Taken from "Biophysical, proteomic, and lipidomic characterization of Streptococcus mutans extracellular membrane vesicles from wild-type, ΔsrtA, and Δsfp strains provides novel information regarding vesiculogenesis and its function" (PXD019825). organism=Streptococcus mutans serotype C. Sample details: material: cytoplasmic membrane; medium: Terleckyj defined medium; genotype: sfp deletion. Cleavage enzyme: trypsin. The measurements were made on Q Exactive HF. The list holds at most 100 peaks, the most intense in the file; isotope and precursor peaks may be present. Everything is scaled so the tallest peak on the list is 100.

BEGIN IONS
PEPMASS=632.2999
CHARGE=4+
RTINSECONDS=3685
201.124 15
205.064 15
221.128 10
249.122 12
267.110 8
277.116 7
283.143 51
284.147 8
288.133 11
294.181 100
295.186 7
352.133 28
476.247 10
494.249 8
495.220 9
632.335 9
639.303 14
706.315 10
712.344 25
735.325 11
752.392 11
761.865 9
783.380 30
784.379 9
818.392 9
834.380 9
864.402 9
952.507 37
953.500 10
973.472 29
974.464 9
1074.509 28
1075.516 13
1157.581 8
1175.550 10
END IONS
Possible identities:
#1 M[Oxidation]GFEVEASHHEVAIGQHEIDFK (confidence 60%)
Interpreted peaks:
b2	205.064
b3-CH4SO	288.133
y2	294.181
y2 iso1	295.186
b3	352.133
internal HEID	495.220
y8	973.472
y10	1157.581